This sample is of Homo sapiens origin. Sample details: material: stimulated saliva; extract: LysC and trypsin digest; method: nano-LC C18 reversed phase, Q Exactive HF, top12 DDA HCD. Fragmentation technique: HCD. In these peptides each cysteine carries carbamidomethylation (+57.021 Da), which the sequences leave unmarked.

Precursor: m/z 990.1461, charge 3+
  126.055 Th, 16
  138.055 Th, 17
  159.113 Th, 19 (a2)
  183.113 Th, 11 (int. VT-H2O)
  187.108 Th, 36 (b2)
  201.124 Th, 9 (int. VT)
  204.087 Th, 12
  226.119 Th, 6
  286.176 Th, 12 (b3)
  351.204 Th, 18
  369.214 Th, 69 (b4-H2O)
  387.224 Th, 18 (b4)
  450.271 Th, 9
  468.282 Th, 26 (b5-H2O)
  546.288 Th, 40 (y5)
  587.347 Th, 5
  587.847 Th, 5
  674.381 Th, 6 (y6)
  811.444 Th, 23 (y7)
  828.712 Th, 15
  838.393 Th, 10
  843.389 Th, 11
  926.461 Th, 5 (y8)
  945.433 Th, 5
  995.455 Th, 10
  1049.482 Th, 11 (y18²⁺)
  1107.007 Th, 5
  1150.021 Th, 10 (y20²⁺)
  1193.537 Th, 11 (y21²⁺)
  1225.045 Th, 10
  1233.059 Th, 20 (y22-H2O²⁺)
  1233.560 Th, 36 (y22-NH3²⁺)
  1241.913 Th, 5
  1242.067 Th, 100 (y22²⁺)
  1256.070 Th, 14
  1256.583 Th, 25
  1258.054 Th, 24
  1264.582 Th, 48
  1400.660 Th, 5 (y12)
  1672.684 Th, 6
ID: SVVTVPSSNFGTQTYTCNVDHKPSNTK (prob. 0.90)
Modifications: only the fixed ones | Formula: C126H198N36O45S | Calculated mass: 2967.4032 Da | Bonds covered: 12 of 26 | Measured neutral mass: 2967.416 Da | Stretches of unproven order: S1-V2, S8-N9, F10-Y15, T16-V19, P23-K27